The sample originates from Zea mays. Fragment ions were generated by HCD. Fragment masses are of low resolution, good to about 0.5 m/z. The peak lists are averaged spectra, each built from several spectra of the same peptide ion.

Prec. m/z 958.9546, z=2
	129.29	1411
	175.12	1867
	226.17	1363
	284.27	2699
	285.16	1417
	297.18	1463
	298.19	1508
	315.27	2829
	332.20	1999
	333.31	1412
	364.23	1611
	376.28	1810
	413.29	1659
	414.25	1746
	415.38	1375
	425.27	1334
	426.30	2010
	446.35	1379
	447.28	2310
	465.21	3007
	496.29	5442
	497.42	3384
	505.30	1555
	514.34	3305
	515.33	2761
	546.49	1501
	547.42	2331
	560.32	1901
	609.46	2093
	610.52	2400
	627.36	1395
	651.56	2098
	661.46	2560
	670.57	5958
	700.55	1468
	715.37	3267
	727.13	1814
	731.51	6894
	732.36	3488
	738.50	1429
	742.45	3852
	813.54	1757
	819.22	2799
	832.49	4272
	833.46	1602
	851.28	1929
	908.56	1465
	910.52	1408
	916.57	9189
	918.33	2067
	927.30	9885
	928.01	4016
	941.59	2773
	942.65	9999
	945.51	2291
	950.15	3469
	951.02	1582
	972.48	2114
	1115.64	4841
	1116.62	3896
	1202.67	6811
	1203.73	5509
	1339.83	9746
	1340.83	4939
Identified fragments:
- y1, 175.12
- y4, 376.28
- y5, 505.30
- y7, 731.51
- y8, 832.49
- y9, 945.51
- y11, 1115.64
- y12, 1202.67
- y13, 1339.83
- y13 2+, 670.57
- y14 2+, 727.13
- y17 2+, 908.56
- b3, 364.23
- b4, 465.21
- b6, 715.37
- b9, 972.48
- b4-H2O, 447.28
- b5-H2O, 560.32
- precursor-H2O 2+, 950.15
- y7 isotope, 732.36
- y8 isotope, 833.46
- y11 isotope, 1116.62
- y12 isotope, 1203.73
- y13 isotope, 1340.83
Hits:
#1 TDM[+15.9949]TIHSGLLTPEEGGSR	very strong
Explained intensity: 44%
Cleavages seen: 12 of 17